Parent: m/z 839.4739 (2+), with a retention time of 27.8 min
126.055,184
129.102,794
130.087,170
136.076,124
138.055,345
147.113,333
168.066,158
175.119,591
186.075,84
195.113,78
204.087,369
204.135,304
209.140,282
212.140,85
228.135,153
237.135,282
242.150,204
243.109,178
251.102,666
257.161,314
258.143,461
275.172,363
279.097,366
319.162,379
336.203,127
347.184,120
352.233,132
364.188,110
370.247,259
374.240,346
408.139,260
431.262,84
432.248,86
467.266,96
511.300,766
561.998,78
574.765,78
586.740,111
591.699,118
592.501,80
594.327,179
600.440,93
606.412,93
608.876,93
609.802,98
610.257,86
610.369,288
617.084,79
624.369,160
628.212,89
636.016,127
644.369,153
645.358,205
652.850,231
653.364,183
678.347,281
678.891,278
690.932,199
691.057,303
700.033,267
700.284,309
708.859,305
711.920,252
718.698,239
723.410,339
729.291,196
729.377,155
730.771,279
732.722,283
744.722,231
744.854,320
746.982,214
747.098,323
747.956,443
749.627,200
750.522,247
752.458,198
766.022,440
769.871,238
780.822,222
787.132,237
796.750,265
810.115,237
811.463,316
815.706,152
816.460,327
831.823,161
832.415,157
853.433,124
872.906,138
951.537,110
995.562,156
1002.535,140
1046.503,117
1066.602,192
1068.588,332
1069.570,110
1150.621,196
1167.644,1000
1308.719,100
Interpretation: KLQNQANASIVHVQK [secure]
Monoisotopic mass: 1676.9322 Da | Matched intensity: 29% | Bond coverage: 8 of 14 | From protein: Cle7, putative (G4M0B9) | Taxon: Schistosoma mansoni | Observed mass: 1676.933 Da | Order not shown by the fragments: K1-Q3, N4-Q5, N7-I10
Peak assignments:
| m/z | ion |
|---|---|
| 1167.644 | b11 |
| 129.102 | y1-H2O |
| 511.300 | y4 |
| 258.143 | y2-NH3 |
| 275.172 | y2 |
| 374.240 | y3 |
| 147.113 | y1 |
| 1068.588 | b10 |
| 257.161 | y2-H2O |
| 610.369 | y5 |
| 370.247 | b3 |
| 652.850 | b12^2 |
| 1150.621 | b11-NH3 |
| 1066.602 | y10 |
| 594.327 | b5-H2O |
| 130.087 | y1-NH3 |
| 995.562 | y9 |
| 352.233 | b3-H2O |
| 336.203 | internal VHV |
| 1308.719 | y12 |
| 467.266 | b4-NH3 |

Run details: Organism: Schistosoma mansoni. Sample conditions: material: male head; time: adult, 45 days after mouse infection; sex: male. The protease here was trypsin.